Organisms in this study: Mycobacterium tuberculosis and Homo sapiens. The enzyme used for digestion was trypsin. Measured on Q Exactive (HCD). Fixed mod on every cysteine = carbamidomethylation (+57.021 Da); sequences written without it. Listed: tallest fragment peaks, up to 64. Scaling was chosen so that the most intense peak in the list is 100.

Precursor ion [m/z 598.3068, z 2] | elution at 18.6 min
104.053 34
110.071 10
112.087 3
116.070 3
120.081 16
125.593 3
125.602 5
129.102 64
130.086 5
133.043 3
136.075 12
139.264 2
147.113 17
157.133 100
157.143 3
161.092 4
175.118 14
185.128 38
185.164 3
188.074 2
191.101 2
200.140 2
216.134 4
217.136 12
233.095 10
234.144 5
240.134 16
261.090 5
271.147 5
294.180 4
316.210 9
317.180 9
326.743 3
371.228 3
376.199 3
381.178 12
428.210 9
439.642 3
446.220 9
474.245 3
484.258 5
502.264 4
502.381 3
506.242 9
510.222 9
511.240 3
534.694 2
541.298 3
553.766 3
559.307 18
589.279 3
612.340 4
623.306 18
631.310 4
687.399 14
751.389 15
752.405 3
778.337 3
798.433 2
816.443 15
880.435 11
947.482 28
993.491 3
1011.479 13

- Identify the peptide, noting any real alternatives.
  AIMEKLEM(+15.99)SK
P(correct): 99%

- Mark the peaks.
  104.053 → immonium M
129.102 → y(1)-H2O
130.086 → y(1)-NH3
147.113 → y(1)
157.133 → a(2)
185.128 → b(2)
216.134 → y(2)-H2O
233.095 → internal-ME-CO
234.144 → y(2)
261.090 → internal-ME
317.180 → y(3)-CH4SO
371.228 → internal-EKL
376.199 → y(6)²⁺
381.178 → y(3)
446.220 → y(4)-CH4SO
474.245 → y(8)-CH4SO²⁺
502.264 → internal-IMEK
506.242 → y(8)²⁺
510.222 → y(4)
559.307 → y(5)-CH4SO
623.306 → y(5)
687.399 → y(6)-CH4SO
751.389 → y(6)
816.443 → y(7)-CH4SO
880.435 → y(7)
947.482 → y(8)-CH4SO
993.491 → y(8)-H2O
1011.479 → y(8)

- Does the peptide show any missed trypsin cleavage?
  1, on the C-terminal side of K5.

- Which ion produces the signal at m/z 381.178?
  m/z 381.178, ion y(3), the last 3 residues (MSK), charge 1+.